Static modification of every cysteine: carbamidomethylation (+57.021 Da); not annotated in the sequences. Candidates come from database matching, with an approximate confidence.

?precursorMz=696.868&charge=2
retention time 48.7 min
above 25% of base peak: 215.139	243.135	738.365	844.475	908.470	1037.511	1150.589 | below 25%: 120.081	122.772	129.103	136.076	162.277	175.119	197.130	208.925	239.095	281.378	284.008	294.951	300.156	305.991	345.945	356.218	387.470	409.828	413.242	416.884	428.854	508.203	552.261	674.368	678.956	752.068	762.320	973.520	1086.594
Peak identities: {"y1+": 175.119, "y4+": 552.261, "y6+": 738.365, "y8+": 908.470, "y9+": 1037.511, "y10+": 1150.589, "b2+": 243.135, "b3+": 356.218, "y6-CH4SO+": 674.368, "y8-CH4SO+": 844.475, "y9-CH4SO+": 973.520, "y10-CH4SO+": 1086.594, "a2+": 215.139, "int LEG": 300.156, "int LEGI": 413.242}
Putative peptide: IELEGISVMVM(ox)R [low] or IELEGISVM(ox)VMR [low]
The doubt is over which residue is modified.
From protein: Gigaxonin (GAN, Q9H2C0); Location: 73-84; Precursor neutral mass: 1391.721 Da

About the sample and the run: organism=Homo sapiens. Protease: trypsin. How were the ions fragmented? By HCD.